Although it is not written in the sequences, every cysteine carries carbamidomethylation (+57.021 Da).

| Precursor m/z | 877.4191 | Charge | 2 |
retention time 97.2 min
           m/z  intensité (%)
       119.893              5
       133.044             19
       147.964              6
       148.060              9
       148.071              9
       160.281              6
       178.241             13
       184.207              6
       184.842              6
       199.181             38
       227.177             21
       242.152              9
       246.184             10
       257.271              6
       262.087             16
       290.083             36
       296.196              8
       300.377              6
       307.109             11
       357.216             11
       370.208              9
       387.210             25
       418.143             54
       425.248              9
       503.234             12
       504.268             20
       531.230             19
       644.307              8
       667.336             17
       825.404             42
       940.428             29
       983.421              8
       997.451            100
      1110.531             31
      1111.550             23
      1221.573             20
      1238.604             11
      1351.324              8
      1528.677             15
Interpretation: LICEQIGN[Deamidated]GTYEEVK
Estimated probability: 99%
Formula: C75H120N18O28S; Calculated monoisotopic mass: 1752.8240 Da; Precursor error: -0.2 ppm; Share of listed intensity explained: 75%; Bonds covered: 10 of 14; Protein match: dUTP diphosphatase (dut-1, G5EET2); Organism: Caenorhabditis elegans; Measured neutral mass: 1752.824 Da
Assignments: 133.044 Imm-C(cam), 199.181 a2, 227.177 b2, 242.152 int. QI, 246.184 y2, 262.087 int. CE-CO, 290.083 int. CE, 357.216 y3-H2O, 387.210 b3, 418.143 int. CEQ, 504.268 y4, 531.230 int. ICEQ, 644.307 b5, 667.336 y5, 825.404 y7, 940.428 y8, 997.451 y9, 1110.531 y10, 1221.573 y11-NH3, 1238.604 y11

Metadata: Species: Caenorhabditis elegans. The sample: material: whole body; genotype: wild type; treatment: Pseudomonas lurida MYb11; time: 12 h post L4 (young adult); medium: peptone-free medium plates. The peptides result from digestion with trypsin. Run on Orbitrap Fusion Lumos, fragmented with HCD.